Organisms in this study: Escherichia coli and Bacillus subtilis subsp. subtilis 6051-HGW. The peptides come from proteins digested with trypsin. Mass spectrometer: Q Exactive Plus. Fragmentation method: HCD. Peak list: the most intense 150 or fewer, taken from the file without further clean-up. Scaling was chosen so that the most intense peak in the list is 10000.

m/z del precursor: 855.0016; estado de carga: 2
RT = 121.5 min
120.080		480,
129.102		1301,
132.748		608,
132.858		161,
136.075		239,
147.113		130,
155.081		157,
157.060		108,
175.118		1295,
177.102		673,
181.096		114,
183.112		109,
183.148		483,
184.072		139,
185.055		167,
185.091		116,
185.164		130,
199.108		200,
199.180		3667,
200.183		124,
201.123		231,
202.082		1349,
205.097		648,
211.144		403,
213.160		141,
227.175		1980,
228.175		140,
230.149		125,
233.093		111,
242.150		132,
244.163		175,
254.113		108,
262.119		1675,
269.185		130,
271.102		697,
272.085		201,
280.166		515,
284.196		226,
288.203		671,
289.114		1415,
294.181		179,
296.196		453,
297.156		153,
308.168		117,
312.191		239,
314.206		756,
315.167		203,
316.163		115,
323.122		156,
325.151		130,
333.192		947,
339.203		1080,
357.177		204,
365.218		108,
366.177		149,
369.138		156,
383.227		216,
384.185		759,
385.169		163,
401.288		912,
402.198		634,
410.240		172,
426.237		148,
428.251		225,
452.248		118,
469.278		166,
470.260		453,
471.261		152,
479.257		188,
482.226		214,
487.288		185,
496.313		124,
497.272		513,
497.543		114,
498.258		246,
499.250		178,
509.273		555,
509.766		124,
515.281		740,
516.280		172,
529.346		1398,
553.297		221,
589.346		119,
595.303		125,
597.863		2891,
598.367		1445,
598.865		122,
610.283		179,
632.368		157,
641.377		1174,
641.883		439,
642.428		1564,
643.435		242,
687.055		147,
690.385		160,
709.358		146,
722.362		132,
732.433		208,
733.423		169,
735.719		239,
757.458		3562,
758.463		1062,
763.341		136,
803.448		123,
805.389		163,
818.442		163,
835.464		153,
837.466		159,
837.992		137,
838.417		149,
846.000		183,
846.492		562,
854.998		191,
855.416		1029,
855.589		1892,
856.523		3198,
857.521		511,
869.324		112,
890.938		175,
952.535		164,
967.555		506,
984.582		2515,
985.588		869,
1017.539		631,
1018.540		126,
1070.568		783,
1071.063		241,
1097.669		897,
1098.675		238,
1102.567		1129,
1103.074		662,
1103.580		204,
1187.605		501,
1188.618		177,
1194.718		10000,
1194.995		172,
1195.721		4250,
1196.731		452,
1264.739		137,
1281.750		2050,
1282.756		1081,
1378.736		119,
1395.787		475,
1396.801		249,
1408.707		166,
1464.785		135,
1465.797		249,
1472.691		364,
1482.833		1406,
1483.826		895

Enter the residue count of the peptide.
15 residues.

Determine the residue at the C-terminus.
R (arginine).

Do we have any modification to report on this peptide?
No.

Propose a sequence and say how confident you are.
1. LLSNSPLQVDIQLLR - 0.99

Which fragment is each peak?
175.118: y1, 288.203: y2, 401.288: y3, 529.346: y4, 642.428: y5, 757.458: y6, 984.582: y8, 1097.669: y9, 1194.718: y10, 597.863: y10^2+, 1281.750: y11, 641.377: y11^2+, 1395.787: y12, 1482.833: y13, 227.175: b2, 314.206: b3, 428.251: b4, 515.281: b5, 952.535: b9, 967.555: y8-NH3, 589.346: y10-NH3^2+, 1264.739: y11-NH3, 632.368: y11-H2O^2+, 1465.797: y13-NH3, 296.196: b3-H2O, 410.240: b4-H2O, 497.272: b5-H2O, 498.258: b5-NH3, 595.303: b6-NH3, 835.464: b8-H2O, 199.180: a2, 487.288: a5, 846.000: precursor-H2O^2+, 846.492: precursor-NH3^2+, 854.998: precursor^2+, 183.112: int LS-H2O, 183.148: int PL-CO, 184.072: int SN-H2O, 185.091: int SP, 201.123: int LS, 202.082: int SN, 211.144: int PL, 242.150: int LQ, 271.102: int SNS-H2O, 289.114: int SNS, 297.156: int LSN-H2O, 315.167: int LSN, 339.203: int PLQ, 357.177: int DIQ, 402.198: int LSNS, 426.237: int SPLQ, 470.260: int DIQL, 553.297: int PLQVD, 200.183: a2 iso1, 471.261: int DIQL iso1, 516.280: b5 iso1, 598.367: y10^2+ iso1, 598.865: y10^2+ iso2, 641.883: y11^2+ iso1, 643.435: y5 iso1, 758.463: y6 iso1, 985.588: y8 iso1, 1098.675: y9 iso1, 1195.721: y10 iso1, 1196.731: y10 iso2, 1282.756: y11 iso1, 1396.801: y12 iso1, 1483.826: y13 iso1